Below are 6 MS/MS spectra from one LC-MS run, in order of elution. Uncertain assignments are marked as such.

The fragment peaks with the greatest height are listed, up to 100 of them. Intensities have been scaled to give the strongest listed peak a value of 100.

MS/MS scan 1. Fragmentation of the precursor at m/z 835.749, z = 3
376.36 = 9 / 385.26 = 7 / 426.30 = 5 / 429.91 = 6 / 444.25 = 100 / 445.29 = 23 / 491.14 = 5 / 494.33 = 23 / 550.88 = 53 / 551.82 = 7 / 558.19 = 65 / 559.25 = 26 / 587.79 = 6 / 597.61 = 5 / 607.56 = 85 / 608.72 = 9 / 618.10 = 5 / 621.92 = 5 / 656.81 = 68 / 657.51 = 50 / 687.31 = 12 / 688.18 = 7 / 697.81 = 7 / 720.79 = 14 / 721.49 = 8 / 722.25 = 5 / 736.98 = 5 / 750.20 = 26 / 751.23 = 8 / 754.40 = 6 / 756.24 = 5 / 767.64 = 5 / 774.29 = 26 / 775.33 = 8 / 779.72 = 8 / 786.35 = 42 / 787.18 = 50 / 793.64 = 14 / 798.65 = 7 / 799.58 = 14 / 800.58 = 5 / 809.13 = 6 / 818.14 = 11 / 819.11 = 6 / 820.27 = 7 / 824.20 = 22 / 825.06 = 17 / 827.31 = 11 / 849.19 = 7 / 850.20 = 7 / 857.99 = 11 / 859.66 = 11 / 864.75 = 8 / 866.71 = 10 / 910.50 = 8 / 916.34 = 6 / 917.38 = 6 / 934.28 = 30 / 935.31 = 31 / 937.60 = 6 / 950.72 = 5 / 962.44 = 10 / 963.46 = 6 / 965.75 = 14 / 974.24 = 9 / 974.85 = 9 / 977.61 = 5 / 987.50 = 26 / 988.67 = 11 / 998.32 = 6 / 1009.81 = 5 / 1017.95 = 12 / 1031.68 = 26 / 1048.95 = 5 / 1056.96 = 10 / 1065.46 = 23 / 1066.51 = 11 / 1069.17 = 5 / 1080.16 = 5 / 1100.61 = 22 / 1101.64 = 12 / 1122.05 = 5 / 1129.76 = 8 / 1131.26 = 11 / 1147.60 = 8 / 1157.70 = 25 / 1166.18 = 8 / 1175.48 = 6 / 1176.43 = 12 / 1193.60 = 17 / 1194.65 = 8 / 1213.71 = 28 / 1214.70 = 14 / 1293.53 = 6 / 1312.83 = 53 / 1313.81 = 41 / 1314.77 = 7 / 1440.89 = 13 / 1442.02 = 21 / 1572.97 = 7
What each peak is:
- y4, 444.25
- b11 2+, 607.56
- b12 2+, 656.81
- y5, 558.19
- b10 2+, 550.88
- b12, 1312.83
- b14 2+, 786.35
- b12 isotope, 1313.81
- y8, 934.28
- b11, 1213.71
- b9, 987.50
- y7, 774.29
- y5 isotope, 559.25
- b18 2+, 1031.68
- y9, 1065.46
- y4 isotope, 445.29
- b10, 1100.61
- y14 2+, 824.20
- y10, 1193.60
- b11 isotope, 1214.70
- b13 2+, 720.79
- b17-H2O 2+, 965.75
- b13, 1440.89
- b10 isotope, 1101.64
- y10-NH3, 1176.43
- y18 2+, 1017.95
- y6, 687.31
- b9 isotope, 988.67
- y9 isotope, 1066.51
- b15 2+, 866.71
- b17 2+, 974.85
- b21 2+, 1166.18
- y10 isotope, 1194.65
- y7 isotope, 775.33
- y10-H2O, 1175.48
- y4-H2O, 426.30
- b19 2+, 1080.16
First choice: [TMT6plex]-GAGGDSLAELLVQMC[Carbamidomethyl]SENPTAR
Conf.: almost certain
Theoretical neutral mass: 2504.2202 Da
Intensity explained: 60%
Observed mass: 2504.225 Da

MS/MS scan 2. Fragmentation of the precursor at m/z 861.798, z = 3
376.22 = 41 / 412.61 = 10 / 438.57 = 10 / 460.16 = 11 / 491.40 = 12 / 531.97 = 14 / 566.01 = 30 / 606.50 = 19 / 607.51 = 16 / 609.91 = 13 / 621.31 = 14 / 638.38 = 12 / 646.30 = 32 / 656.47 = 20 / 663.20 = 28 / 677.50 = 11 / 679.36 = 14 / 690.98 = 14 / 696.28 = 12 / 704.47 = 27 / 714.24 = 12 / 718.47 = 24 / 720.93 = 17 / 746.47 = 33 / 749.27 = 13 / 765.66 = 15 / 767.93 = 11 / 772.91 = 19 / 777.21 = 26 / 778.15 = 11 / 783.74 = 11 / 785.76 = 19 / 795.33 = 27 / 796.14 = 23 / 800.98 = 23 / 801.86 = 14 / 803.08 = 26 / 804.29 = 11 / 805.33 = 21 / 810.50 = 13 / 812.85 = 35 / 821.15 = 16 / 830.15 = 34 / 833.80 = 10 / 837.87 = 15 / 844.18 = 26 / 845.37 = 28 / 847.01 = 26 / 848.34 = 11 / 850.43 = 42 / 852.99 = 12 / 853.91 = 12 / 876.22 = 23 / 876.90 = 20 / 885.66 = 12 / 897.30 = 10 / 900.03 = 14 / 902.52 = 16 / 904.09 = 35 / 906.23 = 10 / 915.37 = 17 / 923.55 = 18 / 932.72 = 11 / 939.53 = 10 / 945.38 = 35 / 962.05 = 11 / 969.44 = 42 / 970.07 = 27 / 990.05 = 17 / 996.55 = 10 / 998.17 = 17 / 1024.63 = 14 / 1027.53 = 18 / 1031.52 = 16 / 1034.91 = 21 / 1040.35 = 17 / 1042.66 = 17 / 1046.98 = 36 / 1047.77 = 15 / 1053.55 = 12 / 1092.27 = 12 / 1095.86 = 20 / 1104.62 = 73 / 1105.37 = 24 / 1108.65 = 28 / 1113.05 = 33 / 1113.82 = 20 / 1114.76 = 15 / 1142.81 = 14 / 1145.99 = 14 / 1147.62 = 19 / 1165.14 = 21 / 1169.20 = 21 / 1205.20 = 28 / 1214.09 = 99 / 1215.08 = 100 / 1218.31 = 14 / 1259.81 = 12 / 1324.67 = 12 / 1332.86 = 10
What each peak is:
- b18 2+, 1104.62
- y15 2+, 969.44
- y1, 376.22
- b17 2+, 1046.98
- y14 2+, 904.09
- b7-H2O, 945.38
- y18 2+, 1113.05
- b4, 646.30
- y8 2+, 566.01
- b5 or b12 2+, 777.21
- y7, 1031.52
- b10, 1324.67
- y2, 491.40
- y9, 1259.81
- b2, 460.16
First choice: [TMT6plex]-ETAN[Deamidated]MVSFLTEVVGIRDDK[TMT6plex]
Conf.: highly likely
Theoretical neutral mass: 2582.3667 Da
Intensity explained: 21%
Observed mass: 2582.372 Da

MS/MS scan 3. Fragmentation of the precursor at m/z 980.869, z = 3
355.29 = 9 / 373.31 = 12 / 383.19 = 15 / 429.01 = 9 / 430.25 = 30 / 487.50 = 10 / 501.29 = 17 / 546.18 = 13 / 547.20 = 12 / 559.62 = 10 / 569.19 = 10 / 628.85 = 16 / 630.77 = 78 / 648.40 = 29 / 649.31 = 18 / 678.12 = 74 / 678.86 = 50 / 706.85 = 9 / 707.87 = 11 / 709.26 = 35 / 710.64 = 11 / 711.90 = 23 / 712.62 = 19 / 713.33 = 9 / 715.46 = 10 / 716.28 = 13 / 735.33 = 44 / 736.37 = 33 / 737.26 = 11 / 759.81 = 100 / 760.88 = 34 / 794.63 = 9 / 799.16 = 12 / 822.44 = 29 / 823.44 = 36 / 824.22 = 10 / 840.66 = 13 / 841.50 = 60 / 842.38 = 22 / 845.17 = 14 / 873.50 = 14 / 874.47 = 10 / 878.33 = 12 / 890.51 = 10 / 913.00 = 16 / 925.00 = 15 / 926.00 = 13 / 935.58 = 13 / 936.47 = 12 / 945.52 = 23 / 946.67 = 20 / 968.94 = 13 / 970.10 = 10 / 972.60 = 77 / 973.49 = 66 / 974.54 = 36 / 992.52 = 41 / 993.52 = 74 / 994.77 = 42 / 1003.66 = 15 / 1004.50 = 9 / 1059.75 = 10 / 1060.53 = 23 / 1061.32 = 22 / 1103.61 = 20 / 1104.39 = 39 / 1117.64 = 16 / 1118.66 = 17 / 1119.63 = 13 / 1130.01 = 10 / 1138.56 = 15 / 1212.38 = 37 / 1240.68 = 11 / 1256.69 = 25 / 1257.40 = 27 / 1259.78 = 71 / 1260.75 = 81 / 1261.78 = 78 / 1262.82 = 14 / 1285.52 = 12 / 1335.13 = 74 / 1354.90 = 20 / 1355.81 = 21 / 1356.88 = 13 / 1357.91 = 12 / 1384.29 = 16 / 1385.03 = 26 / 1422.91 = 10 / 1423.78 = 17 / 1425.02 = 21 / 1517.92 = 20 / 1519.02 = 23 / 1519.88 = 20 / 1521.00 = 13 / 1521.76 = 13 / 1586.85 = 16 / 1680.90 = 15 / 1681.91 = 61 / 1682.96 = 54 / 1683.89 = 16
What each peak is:
- b13 2+, 759.81
- y13 2+, 630.77
- b8, 972.60
- y13, 1259.78
- y7, 735.33
- y10, 992.52
- y4, 430.25
- y8, 822.44
- y6, 648.40
- y14 2+, 711.90
- b13 isotope, 1519.02
- b12 isotope, 1355.81
- b12, 1354.90
- b13, 1517.92
- y5, 501.29
- b16 2+, 925.00
- b14, 1680.90
- b7, 873.50
- y9, 935.58
- y3, 373.31
- b19 2+, 1059.75
- b7 isotope, 874.47
- y14, 1422.91
- b5, 715.46
- y3-H2O, 355.29
First choice: [TMT6plex]-LGPAFTGVPEGVYYPAVGISSFAGVVR selected as M+1
Conf.: almost certain
Theoretical neutral mass: 2938.5796 Da
Intensity explained: 29%
Observed mass: 2939.585 Da (M+1 peak)

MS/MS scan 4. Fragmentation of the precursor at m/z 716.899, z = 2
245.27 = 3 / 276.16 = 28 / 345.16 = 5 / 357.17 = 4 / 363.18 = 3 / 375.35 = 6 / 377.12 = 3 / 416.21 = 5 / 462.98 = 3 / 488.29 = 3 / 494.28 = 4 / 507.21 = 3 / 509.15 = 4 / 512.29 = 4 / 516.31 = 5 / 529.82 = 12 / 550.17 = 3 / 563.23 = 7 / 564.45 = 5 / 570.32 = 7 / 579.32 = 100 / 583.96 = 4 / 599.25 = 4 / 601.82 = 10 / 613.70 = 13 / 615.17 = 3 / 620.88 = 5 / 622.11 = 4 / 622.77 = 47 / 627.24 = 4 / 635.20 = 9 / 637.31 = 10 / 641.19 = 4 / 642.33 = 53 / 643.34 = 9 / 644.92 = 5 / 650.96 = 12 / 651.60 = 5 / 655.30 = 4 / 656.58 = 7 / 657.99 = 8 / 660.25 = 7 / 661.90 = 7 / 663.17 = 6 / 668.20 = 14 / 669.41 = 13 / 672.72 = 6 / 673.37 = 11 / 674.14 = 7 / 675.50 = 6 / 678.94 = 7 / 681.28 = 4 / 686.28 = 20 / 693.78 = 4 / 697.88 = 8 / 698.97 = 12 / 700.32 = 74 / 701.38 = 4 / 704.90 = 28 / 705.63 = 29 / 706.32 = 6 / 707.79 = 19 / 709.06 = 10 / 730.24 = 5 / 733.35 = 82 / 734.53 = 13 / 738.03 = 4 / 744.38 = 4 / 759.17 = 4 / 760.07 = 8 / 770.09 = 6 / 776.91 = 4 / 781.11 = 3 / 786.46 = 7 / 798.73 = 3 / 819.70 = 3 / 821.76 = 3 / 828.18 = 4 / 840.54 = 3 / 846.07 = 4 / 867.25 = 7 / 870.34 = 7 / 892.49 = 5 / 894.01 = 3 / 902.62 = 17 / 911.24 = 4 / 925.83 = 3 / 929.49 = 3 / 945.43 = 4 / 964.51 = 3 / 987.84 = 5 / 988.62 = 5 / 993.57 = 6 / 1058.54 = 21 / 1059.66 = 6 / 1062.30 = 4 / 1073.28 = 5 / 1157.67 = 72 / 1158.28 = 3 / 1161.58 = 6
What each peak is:
- b5, 733.35
- y7, 700.32
- b9, 1157.67
- y3, 276.16
- b8, 1058.54
- precursor-H2O 2+, 707.79
- b5 isotope, 734.53
- b3, 563.23
- b8 isotope, 1059.66
- b2-H2O, 416.21
- y7 isotope, 701.38
- b7, 945.43
- y4-H2O, 357.17
- y5, 488.29
First choice: [TMT6plex]-GFEGLPDLVSGL
Conf.: more likely than not
Observed mass: 1431.783 Da

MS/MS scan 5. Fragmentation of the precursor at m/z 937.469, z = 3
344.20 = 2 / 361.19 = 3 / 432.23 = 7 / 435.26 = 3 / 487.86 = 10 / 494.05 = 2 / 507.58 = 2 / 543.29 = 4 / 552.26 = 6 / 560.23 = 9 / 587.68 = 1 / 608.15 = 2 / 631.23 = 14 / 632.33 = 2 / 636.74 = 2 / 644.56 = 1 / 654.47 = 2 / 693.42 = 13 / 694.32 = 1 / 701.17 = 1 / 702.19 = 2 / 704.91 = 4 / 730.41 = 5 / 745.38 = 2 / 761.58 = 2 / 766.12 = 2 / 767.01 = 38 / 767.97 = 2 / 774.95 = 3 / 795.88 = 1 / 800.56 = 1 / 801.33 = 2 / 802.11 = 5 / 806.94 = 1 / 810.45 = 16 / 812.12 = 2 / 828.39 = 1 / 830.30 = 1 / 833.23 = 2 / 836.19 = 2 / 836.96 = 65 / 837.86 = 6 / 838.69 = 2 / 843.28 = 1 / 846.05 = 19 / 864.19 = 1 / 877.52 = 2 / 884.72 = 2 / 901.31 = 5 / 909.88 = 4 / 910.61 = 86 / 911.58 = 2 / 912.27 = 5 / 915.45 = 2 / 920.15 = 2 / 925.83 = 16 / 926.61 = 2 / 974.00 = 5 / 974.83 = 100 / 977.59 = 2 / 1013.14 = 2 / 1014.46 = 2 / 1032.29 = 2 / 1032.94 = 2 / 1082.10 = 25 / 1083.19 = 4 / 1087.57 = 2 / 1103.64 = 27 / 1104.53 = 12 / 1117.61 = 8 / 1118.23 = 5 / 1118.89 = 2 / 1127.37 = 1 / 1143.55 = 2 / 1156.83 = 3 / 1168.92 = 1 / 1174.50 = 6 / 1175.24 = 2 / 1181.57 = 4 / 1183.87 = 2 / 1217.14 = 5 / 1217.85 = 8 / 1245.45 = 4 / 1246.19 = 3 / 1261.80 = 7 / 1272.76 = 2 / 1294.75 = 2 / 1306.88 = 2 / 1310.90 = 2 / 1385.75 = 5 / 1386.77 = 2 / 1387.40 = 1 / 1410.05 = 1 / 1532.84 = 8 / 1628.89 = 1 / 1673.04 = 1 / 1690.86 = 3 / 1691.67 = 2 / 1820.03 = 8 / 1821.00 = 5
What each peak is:
- b13 2+, 910.61
- b12-H2O 2+, 836.96
- b10 2+, 767.01
- b12 2+, 846.05
- b11 2+, 810.45
- y6, 631.23
- b9 2+, 693.42
- y5, 560.23
- b10, 1532.84
- b13, 1820.03
- y4, 432.23
- y7, 730.41
- b9, 1385.75
- b13 isotope, 1821.00
- y5-NH3, 543.29
- b12, 1690.86
- y3, 361.19
- y3-NH3, 344.20
- b12 isotope, 1691.67
- y6 isotope, 632.33
- b8, 1272.76
- b5, 915.45
- b6, 1014.46
- b7, 1143.55
- b9 isotope, 1386.77
First choice: [TMT6plex]-YYLMDVEELFSAEP[Oxidation]FVAQAGER selected as M+1
Conf.: more likely than not
Other candidates: [TMT6plex]-YYLM[Oxidation]DVEELFSAEPFVAQAGER selected as M+1, less likely
Observed mass: 2809.385 Da (M+1 peak)

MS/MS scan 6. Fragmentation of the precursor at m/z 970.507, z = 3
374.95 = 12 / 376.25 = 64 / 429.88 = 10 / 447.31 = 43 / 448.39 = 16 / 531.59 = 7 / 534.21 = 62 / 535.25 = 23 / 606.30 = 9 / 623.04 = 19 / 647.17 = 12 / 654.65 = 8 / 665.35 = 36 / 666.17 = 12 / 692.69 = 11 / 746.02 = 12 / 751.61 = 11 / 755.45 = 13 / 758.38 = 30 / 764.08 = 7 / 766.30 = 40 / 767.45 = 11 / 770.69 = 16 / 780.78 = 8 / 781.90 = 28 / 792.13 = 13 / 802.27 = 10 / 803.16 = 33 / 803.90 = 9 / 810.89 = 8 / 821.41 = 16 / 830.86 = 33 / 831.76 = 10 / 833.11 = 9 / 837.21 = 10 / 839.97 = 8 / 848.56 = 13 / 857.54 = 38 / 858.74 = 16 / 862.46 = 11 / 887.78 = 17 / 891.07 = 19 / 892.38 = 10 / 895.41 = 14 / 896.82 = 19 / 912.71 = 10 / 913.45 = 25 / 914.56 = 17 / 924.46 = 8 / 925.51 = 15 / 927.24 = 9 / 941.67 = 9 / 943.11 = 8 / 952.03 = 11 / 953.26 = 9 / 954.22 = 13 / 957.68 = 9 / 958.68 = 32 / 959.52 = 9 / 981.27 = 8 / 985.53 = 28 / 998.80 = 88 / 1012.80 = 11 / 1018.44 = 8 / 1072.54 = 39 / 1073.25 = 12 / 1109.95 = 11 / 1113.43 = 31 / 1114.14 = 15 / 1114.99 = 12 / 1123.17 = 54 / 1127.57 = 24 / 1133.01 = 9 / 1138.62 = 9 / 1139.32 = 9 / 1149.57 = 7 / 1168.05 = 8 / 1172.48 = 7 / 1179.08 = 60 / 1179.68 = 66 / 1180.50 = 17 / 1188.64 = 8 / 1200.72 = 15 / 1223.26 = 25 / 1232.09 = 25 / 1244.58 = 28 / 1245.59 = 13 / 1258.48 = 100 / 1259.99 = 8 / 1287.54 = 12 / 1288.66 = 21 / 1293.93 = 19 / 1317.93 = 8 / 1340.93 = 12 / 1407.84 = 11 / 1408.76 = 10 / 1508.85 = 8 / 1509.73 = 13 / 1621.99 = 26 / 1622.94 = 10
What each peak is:
- b20-H2O 2+, 1258.48
- b15 2+, 998.80
- b18-H2O 2+, 1179.68
- y1, 376.25
- y3, 534.21
- b17 2+, 1123.17
- y2, 447.31
- y5, 766.30
- b16 2+, 1072.54
- b6, 857.54
- y4, 665.35
- b12-H2O 2+, 803.16
- b5, 758.38
- b7, 985.53
- y6, 913.45
- b19-H2O 2+, 1223.26
- y8, 1127.57
- y3 isotope, 535.25
- y6 isotope, 914.56
- y2 isotope, 448.39
- b17-H2O 2+, 1114.14
- y6-H2O, 895.41
- b11 2+, 755.45
- b11, 1509.73
- y9, 1287.54
- y4 isotope, 666.17
- y5 isotope, 767.45
- y11 2+, 751.61
- b13 2+, 892.38
- y17 2+, 1133.01
- y12 2+, 833.11
- b18 2+, 1188.64
First choice: [TMT6plex]-SIQSIVQQ[Deamidated]MYTLC[Carbamidomethyl]DVFTMSAK[TMT6plex]
Conf.: more likely than not
Other candidates: [TMT6plex]-SIQSIVQQMYTLC[Carbamidomethyl]DVFTMSAK[TMT6plex] selected as M+1, less likely; [TMT6plex]-SIQSIVQ[Deamidated]QMYTLC[Carbamidomethyl]DVFTMSAK[TMT6plex], less likely
Observed mass: 2908.499 Da

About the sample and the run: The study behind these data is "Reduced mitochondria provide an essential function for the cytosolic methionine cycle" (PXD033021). The sample comes from Paratrimastix pyriformis. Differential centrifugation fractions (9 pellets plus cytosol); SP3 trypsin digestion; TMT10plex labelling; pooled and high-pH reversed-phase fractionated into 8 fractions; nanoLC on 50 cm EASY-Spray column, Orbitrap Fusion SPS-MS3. Experimental condition: material: cells; tmt channels: differential centrifugation subcellular fractions (LOPIT). Digestion protease: trypsin. The measurements used Orbitrap Fusion as the mass spectrometer and CID for fragmentation. MS2 resolution: low (0.5 m/z tolerance).